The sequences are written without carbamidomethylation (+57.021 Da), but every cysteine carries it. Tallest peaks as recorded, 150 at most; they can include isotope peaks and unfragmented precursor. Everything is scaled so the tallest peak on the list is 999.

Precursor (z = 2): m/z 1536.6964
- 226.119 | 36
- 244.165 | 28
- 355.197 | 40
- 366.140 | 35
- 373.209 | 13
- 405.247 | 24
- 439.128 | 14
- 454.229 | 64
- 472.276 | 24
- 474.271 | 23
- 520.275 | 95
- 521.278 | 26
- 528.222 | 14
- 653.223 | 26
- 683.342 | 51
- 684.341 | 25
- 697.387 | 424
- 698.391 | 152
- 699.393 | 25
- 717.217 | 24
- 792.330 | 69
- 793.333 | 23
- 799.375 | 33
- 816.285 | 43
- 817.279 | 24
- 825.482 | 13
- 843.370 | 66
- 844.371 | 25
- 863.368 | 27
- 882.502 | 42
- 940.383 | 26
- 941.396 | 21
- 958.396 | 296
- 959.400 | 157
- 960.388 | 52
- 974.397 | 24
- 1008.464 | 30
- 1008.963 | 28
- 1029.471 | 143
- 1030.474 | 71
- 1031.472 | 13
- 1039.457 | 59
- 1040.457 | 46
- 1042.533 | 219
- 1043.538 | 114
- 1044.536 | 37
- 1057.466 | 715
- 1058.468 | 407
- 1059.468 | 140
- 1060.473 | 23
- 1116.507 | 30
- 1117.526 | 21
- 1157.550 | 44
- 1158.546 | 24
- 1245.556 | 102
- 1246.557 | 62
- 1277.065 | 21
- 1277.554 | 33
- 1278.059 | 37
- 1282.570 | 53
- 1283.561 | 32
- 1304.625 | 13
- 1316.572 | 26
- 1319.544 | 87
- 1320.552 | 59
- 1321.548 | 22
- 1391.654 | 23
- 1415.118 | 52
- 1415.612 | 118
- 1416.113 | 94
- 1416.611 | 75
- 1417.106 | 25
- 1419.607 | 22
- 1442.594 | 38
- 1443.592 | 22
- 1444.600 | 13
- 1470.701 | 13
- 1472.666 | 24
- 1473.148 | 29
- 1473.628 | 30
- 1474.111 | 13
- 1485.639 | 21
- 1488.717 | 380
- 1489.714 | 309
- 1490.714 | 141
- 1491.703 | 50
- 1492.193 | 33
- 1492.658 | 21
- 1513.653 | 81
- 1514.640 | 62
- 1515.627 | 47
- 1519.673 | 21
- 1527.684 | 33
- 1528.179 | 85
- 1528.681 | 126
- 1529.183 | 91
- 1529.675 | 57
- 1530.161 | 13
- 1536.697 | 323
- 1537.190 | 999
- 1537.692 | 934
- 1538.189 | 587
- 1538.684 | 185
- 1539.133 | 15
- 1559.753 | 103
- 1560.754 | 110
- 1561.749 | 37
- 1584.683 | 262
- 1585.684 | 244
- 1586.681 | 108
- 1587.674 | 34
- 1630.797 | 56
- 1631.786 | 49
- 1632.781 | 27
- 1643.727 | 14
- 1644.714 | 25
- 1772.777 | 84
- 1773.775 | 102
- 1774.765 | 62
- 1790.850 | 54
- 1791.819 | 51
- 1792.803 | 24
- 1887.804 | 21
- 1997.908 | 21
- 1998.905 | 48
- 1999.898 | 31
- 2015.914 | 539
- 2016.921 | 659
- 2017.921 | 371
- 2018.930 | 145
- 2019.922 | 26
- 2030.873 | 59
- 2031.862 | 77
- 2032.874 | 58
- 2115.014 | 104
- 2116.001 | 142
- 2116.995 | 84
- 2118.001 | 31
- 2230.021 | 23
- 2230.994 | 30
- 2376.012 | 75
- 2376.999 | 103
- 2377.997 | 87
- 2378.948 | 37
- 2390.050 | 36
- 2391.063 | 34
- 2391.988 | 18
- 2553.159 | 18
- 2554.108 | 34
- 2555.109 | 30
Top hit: KLYDYCDVPQCAAPSFDCGKPQVEPK
Certainty: firm
Lower-ranked matches: none found
Chemical formula: C134H202N34O43S3; Calculated mass: 3071.3827 Da; Matched intensity: 86%; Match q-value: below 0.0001
Fragment matches: 1537.190 [prec++ 13C], 1537.692 [prec++ 13C2], 1057.466 [b8], 2016.921 [y18 13C], 1538.189 [prec++ 13C3], 2015.914 [y18], 697.387 [y6], 1058.468 [b8 13C], 1488.717 [y13], 2017.921 [y18 13C2], 1536.697 [prec++], 1489.714 [y13 13C], 958.396 [b7], 1584.683 [b13], 1585.684 [b13 13C], 1042.533 [y9], 959.400 [b7 13C], 698.391 [y6 13C], 2018.930 [y18 13C3], 1029.471 [a8], 2116.001 [y19 13C], 1490.714 [y13 13C2], 1059.468 [b8 13C2], 1528.681 [prec-NH3++ 13C], 1415.612 [b24++ 13C], 1043.538 [y9 13C], 1560.754 [y14 13C], 1586.681 [b13 13C2], 2115.014 [y19], 2376.999 [b20 13C], 1559.753 [y14], 1773.775 [y16-NH3], 520.275 [b4], 1416.113 [b24++ 13C2], 1529.183 [prec-NH3++ 13C2], 2377.997 [b20 13C2], 1528.179 [prec-NH3++], 2116.995 [y19 13C2], 1513.653 [b12], 2031.862 [b17 13C], 1416.611 [b24++ 13C3], 2376.012 [b20], 1030.474 [a8 13C], 843.370 [b6], 454.229 [int PQVE], 1774.765 [y16-NH3 13C], 1039.457 [b8-H2O], 2030.873 [b17], 2032.874 [b17 13C2], 1529.675 [prec-NH3++ 13C3], 1630.797 [y15], 1282.570 [b10], 1415.118 [b24++], 683.342 [b5], 1631.786 [y15 13C], 1998.905 [y18-NH3], 1040.457 [b8-H2O 13C], 1157.550 [y10], 882.502 [y8], 355.197 [y3-H2O], 1442.594 [b11], 1044.536 [y9 13C2], 1561.749 [y14 13C2], 226.119 [int PQ], 2390.050 [y21], 1587.674 [b13 13C3], 2391.063 [y21 13C], 1527.684 [prec-H2O++], 2118.001 [y19 13C3], 1999.898 [y18-NH3 13C], 1008.464 [y18++], 244.165 [y2], 1008.963 [y18++ 13C], 1632.781 [y15 13C2], 521.278 [b4 13C], 940.383 [b7-H2O], 844.371 [b6 13C], 684.341 [b5 13C], 699.393 [y6 13C2], 1158.546 [y10 13C], 1472.666 [y25++], 472.276 [y4], 405.247 [b3], 1391.654 [y12], 2230.021 [y20], 1060.473 [b8 13C3], 1443.592 [b11 13C], 1997.908 [y18-H2O], 1277.065 [y22++], 2553.159 [y22], 528.222 [int PQCAA], 439.128 [int DYC], 1031.472 [a8 13C2], 373.209 [y3], 825.482 [y7], 1444.600 [b11 13C2], 1304.625 [y11], 1470.701 [y13-H2O]

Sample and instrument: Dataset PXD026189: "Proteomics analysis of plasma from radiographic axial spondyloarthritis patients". The material is from Homo sapiens. The sample: material: depleted plasma; treatment: adalimumab; clinical group: axial spondyloarthritis, non-responder. Proteins were proteolysed with trypsin. Analysis was carried out on Q Exactive HF.